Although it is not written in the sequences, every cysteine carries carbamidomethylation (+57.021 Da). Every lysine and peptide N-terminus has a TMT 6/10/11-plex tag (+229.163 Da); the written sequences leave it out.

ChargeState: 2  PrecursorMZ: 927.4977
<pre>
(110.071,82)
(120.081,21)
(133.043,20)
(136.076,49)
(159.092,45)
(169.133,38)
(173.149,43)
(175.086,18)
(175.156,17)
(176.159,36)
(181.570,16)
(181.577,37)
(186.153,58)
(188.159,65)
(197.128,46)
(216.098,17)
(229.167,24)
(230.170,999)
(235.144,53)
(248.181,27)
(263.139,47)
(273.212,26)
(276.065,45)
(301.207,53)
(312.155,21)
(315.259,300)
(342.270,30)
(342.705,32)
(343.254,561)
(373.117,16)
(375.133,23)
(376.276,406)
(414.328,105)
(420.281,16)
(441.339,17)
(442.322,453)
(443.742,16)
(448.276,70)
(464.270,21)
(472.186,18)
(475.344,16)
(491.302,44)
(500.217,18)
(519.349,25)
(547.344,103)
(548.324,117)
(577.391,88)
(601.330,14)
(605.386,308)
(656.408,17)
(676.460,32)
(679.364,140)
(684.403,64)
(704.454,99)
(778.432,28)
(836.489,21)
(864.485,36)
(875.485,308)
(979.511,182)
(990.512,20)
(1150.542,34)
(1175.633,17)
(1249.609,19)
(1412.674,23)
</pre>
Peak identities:
y1 376.276
y2 491.302
y3 548.324
y4 679.364
y5 778.432
y6 875.485
y7 990.512
y8 1150.542
y9 1249.609
y10 1412.674
b1 343.254
b2 442.322
b3 605.386
b4 704.454
b5 864.485
b6 979.511
b8 1175.633
a1 315.259
a2 414.328
a3 577.391
a4 676.460
a5 836.489
int PV-CO 169.133
int PV 197.128
int VY-CO 235.144
int VY 263.139
int CD 276.065
int DPV 312.155
int CDP 373.117
int VCD 375.133
int VCDP 472.186
int PVMGD 500.217
imm. C(cam) 133.043
imm. Y 136.076
intact tag 230.170
Proposed peptide: LVYVCDPVMGDK
Confidence: 0.99
Modified residues: only the fixed ones; Elemental formula: C77[13C]8H138N16[15N]2O23S2; Calculated monoisotopic mass: 1852.9833 Da; Share of listed intensity explained: 82%; Bond coverage: 11 of 11; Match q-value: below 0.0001; From protein: Pyridoxal kinase (Pdxk, Q8K183); Taxon: Mus musculus; Observed mass: 1852.981 Da; Residues the ladder does not order: none

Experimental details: The sample material stems from Mus musculus. Sample details: strain: C57BL/6J background; material: hippocampus; time: postnatal day 20; extract: total proteome (phospho-enrichment flow-through), high-pH reversed-phase fraction; tmt mix: 5 control and 5 Ndr1/2 double knockout hippocampi; fraction: high-pH fraction 4. Proteins were cut into peptides with trypsin. Instrument and fragmentation method: Orbitrap Eclipse, HCD.